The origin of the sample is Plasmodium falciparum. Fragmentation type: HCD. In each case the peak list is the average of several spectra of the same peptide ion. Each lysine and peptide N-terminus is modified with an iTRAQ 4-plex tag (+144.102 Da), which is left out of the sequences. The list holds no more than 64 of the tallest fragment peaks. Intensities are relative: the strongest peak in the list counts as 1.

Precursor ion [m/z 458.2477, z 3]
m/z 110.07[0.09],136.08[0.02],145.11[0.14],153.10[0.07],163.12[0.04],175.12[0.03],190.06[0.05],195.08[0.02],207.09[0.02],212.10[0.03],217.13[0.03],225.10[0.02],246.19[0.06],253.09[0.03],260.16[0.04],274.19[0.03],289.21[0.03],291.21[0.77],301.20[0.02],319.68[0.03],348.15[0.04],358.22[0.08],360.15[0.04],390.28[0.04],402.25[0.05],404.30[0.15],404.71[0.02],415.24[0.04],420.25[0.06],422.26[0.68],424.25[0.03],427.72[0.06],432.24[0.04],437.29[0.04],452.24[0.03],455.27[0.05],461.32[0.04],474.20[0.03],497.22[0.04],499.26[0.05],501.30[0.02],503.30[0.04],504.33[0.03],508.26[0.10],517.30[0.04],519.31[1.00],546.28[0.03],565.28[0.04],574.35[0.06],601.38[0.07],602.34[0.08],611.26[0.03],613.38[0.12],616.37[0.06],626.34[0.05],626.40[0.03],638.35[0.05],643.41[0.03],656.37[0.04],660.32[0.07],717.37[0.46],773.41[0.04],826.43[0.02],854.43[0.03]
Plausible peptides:
#1 VNPFDHPMK (confident)
PTMs: only the fixed ones
Molecular formula: C57[13C]6H97N15[15N]2O15S
Calculated monoisotopic mass: 1371.7213 Da
Matched intensity: 72%
Cleavages seen: 8 of 8
Annotated peaks: y1 +K at 291.21, y2 +M at 422.26, y3 +P at 519.31, y3++ at 260.16, y4 +H at 656.37, y7++ +PFD at 508.26, y8++ +N at 565.28, b2 +VN at 358.22, b3 +P at 455.27, b4 +F at 602.34, b5 +D at 717.37, b6 +H at 854.43, b6++ at 427.72, y1-NH3 at 274.19, y3-H2O at 501.30, y4-H2O at 638.35, y7-H2O++ at 499.26, a4 at 574.35, a6 at 826.43, parent-H2O+++ at 452.24, internal-NP at 212.10, internal-DH-CO at 225.10, internal-DH at 253.09, internal-PFD at 360.15, internal-NPFD at 474.20, internal-PFDH at 497.22, Imm-H at 110.07, intact tag at 145.11